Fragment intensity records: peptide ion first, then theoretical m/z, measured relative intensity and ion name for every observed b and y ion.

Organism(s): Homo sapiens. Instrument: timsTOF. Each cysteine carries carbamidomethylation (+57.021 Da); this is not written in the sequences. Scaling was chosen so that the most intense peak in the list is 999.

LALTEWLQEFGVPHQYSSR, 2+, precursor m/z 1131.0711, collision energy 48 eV
349.183 489 y3
714.382 360 b6
827.466 274 b7
874.417 999 y7
973.485 392 y8
1030.506 403 y9
1084.567 349 b9
1177.575 140 y10
1231.636 354 b10
1387.726 269 b12
1434.676 220 y12

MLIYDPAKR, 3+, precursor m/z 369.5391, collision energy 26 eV
236.156 395 y4 2+
303.214 246 y2
374.251 286 y3
375.201 414 y6 2+
431.743 345 y7 2+
471.304 999 y4
586.331 408 y5
733.359 230 b6
749.394 152 y6
862.478 209 y7

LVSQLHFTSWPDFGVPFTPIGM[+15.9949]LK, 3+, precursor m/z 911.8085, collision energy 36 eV
407.232 402 y3
510.283 999 y9 2+
559.818 296 y10 2+
600.314 412 b10 2+
674.391 328 y6
767.902 724 y14 2+
775.438 328 y7
779.888 423 b13 2+
808.399 861 b14 2+
857.933 402 b15 2+
904.458 507 y16 2+
906.459 238 b16 2+
922.507 285 y8
926.509 481 b8
1013.541 365 b9
1019.559 756 y9
1030.517 296 b18 2+
1118.628 222 y10
1135.586 486 b20 2+
1164.097 222 b21 2+
1199.621 201 b10
1261.133 275 y22 2+

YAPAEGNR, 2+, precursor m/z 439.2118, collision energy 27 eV
289.162 66 y2
346.183 133 y3
475.226 868 y4
532.240 137 b5
546.263 772 y5
643.316 999 y6
703.305 141 b7
714.353 133 y7

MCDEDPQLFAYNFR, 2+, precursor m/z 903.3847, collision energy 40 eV
599.294 506 y4
651.175 569 b5
670.331 375 y5
748.228 583 b6
817.399 937 y6
876.286 423 b7
930.483 416 y7
989.370 389 b8
1058.542 305 y8
1136.439 312 b9
1155.595 999 y9
1484.582 465 b12
1514.691 243 y12

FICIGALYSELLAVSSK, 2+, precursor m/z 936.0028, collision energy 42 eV
321.177 768 y3
420.245 500 y4
421.190 607 b3
491.282 899 y5
534.274 799 b4
591.296 246 b5
604.366 999 y6
662.333 338 b6
717.451 407 y7
775.417 476 b7
846.493 377 y8
933.525 300 y9
938.480 346 b8
1096.589 269 y10
1209.672 776 y11
1280.710 284 y12
1337.731 915 y13

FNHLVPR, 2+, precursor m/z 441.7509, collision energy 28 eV
272.172 270 y2
371.240 684 y3
399.178 348 b3
484.324 999 y4
512.262 547 b4
611.330 415 b5
621.383 593 y5
735.426 838 y6

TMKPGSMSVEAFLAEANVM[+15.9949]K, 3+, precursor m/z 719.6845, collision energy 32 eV
446.234 999 y8 2+
519.768 942 y9 2+
578.297 312 y5
707.339 602 y6
778.376 425 y7
778.378 723 y14 2+
891.460 517 y8
919.438 227 b9
1038.529 539 y9
1048.480 567 b10
1119.517 453 b11

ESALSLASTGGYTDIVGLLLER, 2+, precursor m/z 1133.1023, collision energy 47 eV
288.119 895 b3
401.203 754 b4
530.330 905 y4
672.356 368 b7
700.435 886 y6
799.504 368 y7
860.436 679 b9
917.457 952 b10
1027.615 283 y9
1137.542 396 b12
1405.769 999 y13

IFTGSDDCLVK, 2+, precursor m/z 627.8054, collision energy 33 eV
261.160 78 b2
359.265 75 y3
362.207 244 b3
506.261 195 b5
519.296 181 y4
634.323 34 y5
749.350 85 y6
836.382 132 y7
893.403 325 y8
896.345 85 b8
994.451 999 y9
1108.498 126 b10
1141.519 159 y10

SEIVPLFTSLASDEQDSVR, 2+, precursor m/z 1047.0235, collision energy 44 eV
217.082 401 b2
330.166 999 b3
429.234 167 b4
526.287 193 b5
604.305 371 y5
733.348 223 y6
786.440 301 b7
848.374 386 y7
887.487 357 b8
935.406 308 y8
1006.444 509 y9
1119.528 111 y10
1158.641 134 b11
1206.560 215 y11
1245.672 208 b12
1307.607 271 y12
1454.676 212 y13
1664.813 334 y15

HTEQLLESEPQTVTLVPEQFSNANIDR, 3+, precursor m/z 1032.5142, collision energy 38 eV
517.273 643 y4
645.807 958 y11 2+
646.810 999 b11 2+
697.333 588 b12 2+
702.353 588 y6
722.383 212 b6
746.868 588 b13 2+
789.385 999 y7
797.391 520 b14 2+
853.933 657 b15 2+
903.468 678 b16 2+
1016.515 410 b18 2+
1067.500 486 b9
1193.555 287 y10
1290.135 383 b23 2+
1290.607 329 y11
1292.612 452 b11
1389.676 581 y12
1593.776 397 b14